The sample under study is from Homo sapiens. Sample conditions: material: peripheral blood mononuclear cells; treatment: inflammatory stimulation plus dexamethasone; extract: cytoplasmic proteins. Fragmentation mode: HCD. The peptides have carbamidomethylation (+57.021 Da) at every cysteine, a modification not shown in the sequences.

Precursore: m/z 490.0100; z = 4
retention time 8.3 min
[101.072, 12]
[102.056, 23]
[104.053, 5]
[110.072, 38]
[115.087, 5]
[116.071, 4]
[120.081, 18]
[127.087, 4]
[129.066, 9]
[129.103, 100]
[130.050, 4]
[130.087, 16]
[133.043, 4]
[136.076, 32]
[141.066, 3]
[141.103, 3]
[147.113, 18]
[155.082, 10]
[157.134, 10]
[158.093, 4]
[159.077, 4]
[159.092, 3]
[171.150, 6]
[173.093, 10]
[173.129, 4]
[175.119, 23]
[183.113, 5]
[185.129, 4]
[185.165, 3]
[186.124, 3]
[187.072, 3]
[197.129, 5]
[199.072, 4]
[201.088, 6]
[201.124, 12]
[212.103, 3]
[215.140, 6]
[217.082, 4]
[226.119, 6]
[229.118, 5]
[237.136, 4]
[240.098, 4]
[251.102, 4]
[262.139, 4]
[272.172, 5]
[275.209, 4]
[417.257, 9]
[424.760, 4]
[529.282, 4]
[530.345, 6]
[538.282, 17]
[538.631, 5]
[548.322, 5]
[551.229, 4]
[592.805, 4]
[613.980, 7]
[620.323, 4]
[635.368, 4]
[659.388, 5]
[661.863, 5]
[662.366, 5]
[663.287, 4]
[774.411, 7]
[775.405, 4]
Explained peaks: y1 +R at 175.119 | y3 +NK at 417.257 | y4 +I at 530.345 | y5 +E at 659.388 | y6 +D at 774.411 | y10^2 at 661.863 | y12^3 +YK at 538.631 | b2 +VE at 229.118 | y1-NH3 at 158.093 | a2 at 201.124 | Imm-E at 102.056 | Imm-Y at 136.076 | y10^2 isotope at 662.366
Possible sequences: {"VEDYKKKYEDEINKR": 0.90}
Modifications: none; Chemical formula: C86H137N23O29; Calculated mass: 1955.9953 Da; Precursor mass error: +8.0 ppm